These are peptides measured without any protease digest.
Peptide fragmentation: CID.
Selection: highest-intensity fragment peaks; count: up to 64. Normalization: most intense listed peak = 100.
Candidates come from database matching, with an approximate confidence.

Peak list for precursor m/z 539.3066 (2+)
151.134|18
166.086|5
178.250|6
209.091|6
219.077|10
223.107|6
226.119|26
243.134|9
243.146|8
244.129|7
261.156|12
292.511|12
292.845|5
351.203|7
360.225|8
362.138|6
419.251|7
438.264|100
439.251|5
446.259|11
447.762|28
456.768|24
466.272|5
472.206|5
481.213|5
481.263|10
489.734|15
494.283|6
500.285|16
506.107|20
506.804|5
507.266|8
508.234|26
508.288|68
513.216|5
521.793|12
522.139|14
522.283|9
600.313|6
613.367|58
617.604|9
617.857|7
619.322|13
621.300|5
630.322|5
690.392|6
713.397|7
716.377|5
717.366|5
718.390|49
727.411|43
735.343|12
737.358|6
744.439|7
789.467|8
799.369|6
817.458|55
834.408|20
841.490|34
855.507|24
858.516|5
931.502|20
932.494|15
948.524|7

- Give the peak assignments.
  y2-H2O = 243.146 | y2-NH3 = 244.129 | y2 = 261.156 | y3 = 360.225 | b5 = 619.322 | a6 = 690.392 | b6 = 718.390 | a7 = 789.467 | b7 = 817.458 | b8 = 931.502

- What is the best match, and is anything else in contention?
  SRDFLVVNK (confidence 90%)
Apparently also in the isolation window: RETLINKGF/2 at m/z 539.31, with y1 = 166.086 | y2 = 223.107 | y3 = 351.203 | b4 = 500.285 | b5 = 613.367 | b6 = 727.411 | b7 = 855.507